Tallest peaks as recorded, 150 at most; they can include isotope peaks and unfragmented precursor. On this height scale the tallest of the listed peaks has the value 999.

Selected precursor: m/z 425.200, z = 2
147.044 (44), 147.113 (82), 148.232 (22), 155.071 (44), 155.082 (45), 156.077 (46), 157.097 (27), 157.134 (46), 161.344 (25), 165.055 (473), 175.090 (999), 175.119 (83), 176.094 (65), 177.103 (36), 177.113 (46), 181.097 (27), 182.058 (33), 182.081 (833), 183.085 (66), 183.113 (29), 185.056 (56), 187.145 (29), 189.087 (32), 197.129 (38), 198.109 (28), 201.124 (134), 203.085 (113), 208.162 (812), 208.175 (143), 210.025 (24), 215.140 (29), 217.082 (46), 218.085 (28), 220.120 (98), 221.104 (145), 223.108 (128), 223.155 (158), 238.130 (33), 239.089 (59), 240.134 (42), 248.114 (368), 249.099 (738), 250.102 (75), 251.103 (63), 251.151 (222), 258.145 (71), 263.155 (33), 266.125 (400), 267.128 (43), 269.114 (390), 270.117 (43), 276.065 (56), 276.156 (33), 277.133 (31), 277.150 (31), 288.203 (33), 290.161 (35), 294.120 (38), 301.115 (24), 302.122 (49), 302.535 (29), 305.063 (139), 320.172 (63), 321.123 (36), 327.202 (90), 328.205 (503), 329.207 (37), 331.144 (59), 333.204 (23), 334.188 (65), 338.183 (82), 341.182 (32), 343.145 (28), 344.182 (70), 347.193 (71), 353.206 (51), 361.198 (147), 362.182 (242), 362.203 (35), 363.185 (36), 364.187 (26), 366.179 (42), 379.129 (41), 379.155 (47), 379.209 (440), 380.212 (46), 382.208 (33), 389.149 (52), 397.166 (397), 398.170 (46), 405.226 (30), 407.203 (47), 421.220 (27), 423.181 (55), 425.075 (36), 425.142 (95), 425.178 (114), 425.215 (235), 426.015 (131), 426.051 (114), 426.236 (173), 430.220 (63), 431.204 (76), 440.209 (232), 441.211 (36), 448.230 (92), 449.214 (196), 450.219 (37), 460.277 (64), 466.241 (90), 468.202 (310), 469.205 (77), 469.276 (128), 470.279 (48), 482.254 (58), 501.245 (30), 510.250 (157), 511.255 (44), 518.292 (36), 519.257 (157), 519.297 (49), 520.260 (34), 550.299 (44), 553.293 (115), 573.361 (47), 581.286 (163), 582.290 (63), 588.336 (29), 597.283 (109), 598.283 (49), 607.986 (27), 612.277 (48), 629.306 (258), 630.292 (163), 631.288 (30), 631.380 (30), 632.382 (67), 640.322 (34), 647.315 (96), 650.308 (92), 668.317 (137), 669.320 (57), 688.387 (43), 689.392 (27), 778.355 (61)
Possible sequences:
  AMQHISY | 99%
Molecular formula: C37H56N10O11S
Monoisotopic mass: 848.3851 Da
Matched intensity: 39%
Backbone bonds with an ion: 6 of 6
Protein: Calsyntenin-1 (Clstn1, Q9EPL2)
Location: 601-607
Protein's organism: Mus musculus
Precursor neutral mass: 848.385 Da
Labelled peaks: y1 182.081; y2 269.114; y4 519.257; y5 647.315; y6 778.355; b2 203.085; b3 331.144; b4 468.202; b5 581.286; b6 668.317; y2-H2O 251.103; y3-H2O 364.187; y4-H2O 501.245; y5-H2O 629.306; y5-NH3 630.292; b6-H2O 650.308; a2 175.090; a4 440.209; a5 553.293; a6 640.322; internal HIS-H2O 320.172; internal HIS 338.183; internal QHI 379.209; internal MQH 397.166; internal QHIS 466.241; internal MQHI 510.250; a2 M+1 176.094; y1 M+1 183.085; y2 M+1 270.117; internal QHI M+1 380.212; internal MQH M+1 398.170; a4 M+1 441.211; b4 M+1 469.205; internal MQHI M+1 511.255; y4 M+1 520.260; b5 M+1 582.290; b6 M+1 669.320

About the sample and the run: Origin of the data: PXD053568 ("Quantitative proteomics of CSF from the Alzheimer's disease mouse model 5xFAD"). Sample species: Mus musculus. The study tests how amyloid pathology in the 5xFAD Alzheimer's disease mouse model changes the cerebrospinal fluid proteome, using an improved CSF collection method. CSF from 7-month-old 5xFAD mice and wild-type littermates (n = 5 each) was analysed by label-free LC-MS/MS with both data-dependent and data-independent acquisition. Sample details: material: cerebrospinal fluid. Digest: trypsin. Fragmentation by HCD; spectra measured on Q Exactive HF.